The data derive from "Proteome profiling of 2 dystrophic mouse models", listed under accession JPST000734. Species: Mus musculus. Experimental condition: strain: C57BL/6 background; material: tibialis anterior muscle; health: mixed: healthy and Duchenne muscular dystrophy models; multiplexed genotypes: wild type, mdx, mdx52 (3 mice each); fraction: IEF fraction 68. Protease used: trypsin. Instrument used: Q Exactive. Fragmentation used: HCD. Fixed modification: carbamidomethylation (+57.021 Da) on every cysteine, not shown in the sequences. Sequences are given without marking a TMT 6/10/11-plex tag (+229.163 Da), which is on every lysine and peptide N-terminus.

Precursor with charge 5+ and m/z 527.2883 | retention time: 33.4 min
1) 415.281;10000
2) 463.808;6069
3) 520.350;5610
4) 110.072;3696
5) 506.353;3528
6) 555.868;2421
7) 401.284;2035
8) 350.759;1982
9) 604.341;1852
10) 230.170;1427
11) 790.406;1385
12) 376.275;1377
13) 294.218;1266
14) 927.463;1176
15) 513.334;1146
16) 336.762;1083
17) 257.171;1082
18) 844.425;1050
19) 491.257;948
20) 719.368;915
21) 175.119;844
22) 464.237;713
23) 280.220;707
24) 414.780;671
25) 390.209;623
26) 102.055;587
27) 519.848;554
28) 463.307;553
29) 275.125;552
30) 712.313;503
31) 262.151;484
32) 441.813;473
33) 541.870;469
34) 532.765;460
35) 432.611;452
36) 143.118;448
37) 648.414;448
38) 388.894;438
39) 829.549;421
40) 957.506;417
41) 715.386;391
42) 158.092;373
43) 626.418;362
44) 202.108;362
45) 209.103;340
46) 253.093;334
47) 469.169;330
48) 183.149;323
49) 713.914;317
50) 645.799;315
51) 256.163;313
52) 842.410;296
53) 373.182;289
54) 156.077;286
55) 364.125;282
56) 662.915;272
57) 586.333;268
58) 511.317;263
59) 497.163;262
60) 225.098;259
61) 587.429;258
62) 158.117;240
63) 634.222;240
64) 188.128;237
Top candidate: KLEPLAVDEDHHADLTQSR [confident, 99%]
Elemental formula: C108[13C]8H188N30[15N]2O37 | Precursor mass error: +1.1 ppm | Intensity explained: 69% | Backbone bonds with an ion: 17 of 18 | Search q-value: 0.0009 | Source protein: Deoxyhypusine synthase (Dhps, Q3TXU5) | Protein positions: 73-91 | Order not fixed by the main ion series: E9-D10
Peak assignments: imm. E at 102.055, imm. H at 110.072, y1-NH3 at 158.092, y1 at 175.119, internal HA at 209.103, internal DH-CO at 225.098, intact tag at 230.170, internal DH at 253.093, y2 at 262.151, internal HH at 275.125, b1^2 at 294.218, b2^2 at 350.759, y3-NH3 at 373.182, y3 at 390.209, b3^2 at 415.281, b4^2 at 463.808, y8^2 at 464.237, y4 at 491.257, internal DEDH at 497.163, b5^2 at 520.350, y9^2 at 532.765, b6^2 at 555.868, y5-H2O at 586.333, b1 at 587.429, y5 at 604.341, y11-H2O^2 at 645.799, b8^2 at 662.915, y12^2 at 712.313, y6 at 719.368, y7 at 790.406, b3 at 829.549, y8 at 927.463